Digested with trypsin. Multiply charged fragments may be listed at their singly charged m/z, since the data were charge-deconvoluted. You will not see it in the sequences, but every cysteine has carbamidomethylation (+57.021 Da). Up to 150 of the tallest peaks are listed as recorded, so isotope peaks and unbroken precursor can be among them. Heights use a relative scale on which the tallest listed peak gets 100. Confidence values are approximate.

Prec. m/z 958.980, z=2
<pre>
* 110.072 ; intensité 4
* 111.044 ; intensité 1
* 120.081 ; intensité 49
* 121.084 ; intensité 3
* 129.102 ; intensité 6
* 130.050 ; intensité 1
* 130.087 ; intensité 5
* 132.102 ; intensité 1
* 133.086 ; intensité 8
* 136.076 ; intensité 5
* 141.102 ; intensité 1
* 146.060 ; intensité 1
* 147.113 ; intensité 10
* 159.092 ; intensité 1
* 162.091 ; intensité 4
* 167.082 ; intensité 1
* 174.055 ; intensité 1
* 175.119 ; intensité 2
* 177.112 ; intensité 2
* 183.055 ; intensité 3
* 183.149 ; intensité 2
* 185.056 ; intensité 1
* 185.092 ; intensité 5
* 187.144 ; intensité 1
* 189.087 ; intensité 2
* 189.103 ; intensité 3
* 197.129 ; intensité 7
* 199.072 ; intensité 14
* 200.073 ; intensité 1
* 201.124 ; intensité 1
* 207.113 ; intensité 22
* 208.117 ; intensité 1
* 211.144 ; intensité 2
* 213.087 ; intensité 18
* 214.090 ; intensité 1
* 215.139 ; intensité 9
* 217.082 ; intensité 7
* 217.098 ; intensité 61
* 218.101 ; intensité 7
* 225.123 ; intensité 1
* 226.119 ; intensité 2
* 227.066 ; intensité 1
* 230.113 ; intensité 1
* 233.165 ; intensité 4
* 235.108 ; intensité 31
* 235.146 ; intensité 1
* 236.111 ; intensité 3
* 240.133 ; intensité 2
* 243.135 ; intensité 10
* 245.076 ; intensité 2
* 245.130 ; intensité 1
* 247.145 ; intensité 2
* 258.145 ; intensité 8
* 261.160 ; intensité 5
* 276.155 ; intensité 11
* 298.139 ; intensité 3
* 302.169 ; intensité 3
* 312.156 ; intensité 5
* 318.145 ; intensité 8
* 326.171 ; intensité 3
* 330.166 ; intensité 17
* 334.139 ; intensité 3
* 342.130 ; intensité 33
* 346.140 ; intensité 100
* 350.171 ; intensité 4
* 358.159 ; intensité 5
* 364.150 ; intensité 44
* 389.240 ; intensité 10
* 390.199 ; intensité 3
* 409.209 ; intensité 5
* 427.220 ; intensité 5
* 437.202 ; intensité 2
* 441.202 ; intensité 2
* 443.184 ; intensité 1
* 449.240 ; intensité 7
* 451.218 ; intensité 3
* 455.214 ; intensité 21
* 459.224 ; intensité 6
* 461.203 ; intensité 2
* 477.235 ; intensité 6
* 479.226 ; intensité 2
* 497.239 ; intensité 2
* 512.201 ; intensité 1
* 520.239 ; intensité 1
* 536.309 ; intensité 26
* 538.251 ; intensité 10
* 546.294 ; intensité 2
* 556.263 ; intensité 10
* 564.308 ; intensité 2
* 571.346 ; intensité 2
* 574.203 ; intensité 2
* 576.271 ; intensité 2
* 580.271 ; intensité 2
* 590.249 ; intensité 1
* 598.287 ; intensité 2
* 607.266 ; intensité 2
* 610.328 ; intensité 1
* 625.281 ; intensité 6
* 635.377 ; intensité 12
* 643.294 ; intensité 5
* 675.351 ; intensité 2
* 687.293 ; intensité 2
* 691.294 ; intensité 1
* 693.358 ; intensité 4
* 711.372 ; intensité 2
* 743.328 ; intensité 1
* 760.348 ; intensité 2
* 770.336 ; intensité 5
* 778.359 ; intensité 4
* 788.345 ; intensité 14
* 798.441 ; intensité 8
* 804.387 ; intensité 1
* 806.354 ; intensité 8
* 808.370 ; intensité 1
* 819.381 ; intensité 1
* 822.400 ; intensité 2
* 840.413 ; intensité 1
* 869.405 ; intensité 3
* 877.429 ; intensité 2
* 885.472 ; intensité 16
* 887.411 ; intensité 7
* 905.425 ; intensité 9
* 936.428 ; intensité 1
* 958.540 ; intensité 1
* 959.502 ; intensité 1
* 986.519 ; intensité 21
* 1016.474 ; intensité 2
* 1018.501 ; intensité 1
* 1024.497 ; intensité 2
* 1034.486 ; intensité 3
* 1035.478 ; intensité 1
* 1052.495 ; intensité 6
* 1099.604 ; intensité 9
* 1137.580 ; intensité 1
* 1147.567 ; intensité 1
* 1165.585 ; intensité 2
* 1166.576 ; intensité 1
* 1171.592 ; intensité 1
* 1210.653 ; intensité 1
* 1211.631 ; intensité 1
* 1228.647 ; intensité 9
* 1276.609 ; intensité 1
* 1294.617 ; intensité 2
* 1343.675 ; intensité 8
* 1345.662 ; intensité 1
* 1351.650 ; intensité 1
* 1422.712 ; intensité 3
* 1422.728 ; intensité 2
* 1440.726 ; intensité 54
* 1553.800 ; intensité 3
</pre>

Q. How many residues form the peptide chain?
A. 16 amino acid residues.

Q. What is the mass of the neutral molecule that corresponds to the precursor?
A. Take the m/z, subtract 1.00728, multiply what remains by 2, and you get 1915.945 Da.

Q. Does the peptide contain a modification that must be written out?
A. Modifications to report: none.

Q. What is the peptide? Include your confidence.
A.
  FSELPDELTSYVFLEK	99%

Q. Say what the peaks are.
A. 346.140 b3-H2O, 217.098 b2-H2O, 1440.726 y12, 120.081 immonium F, 364.150 b3, 342.130 int PDE, 235.108 b2, 536.309 y4, 207.113 a2, 986.519 y8, 455.214 int ELPD, 213.087 int PD, 330.166 int SEL, 885.472 y7, 199.072 int SE-H2O, 635.377 y5, 276.155 y2, 389.240 y3, 147.113 y1, 243.135 int EL, 556.263 int PDELT, 1099.604 y9, 215.139 int LT, 1228.647 y10, 258.145 y2-H2O, 798.441 y6, 1343.675 y11, 217.082 int SE, 197.129 int LT-H2O, 449.240 a4, 218.101 b2-H2O iso1, 129.102 y1-H2O, 459.224 b4-H2O, 477.235 b4, 427.220 int SELP, 312.156 int SEL-H2O, 185.092 int PD-CO, 261.160 int FL, 358.159 int DEL, 643.294 int PDELTS, 136.076 immonium Y, 130.087 y1-NH3, 233.165 int FL-CO, 350.171 int SYV, 1422.712 y12-H2O, 236.111 b2 iso1, 390.199 int FLE, 121.084 immonium F iso1, 451.218 int TSYV, 326.171 int LPD, 302.169 int LTS, 1553.800 y13, 245.076 int DE, 497.239 int SYVF, 183.149 int LP-CO, 247.145 int VF, 189.087 int TS, 211.144 int LP, 208.117 a2 iso1, 214.090 int PD iso1, 225.123 int EL-H2O, 200.073 int SE-H2O iso1, 1211.631 y10-NH3, 187.144 int LT-CO, 227.066 int DE-H2O

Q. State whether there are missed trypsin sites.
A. The peptide contains none.

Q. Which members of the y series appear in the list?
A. y1, y2, y3, y4, y5, y6, y7, y8, y9, y10, y11, y12 and y13.

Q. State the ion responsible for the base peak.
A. m/z 346.140 represents b3-H2O, namely the first 3 residues (FSE), charge 1+ after loss of water.

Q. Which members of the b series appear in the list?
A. b2, b3 and b4.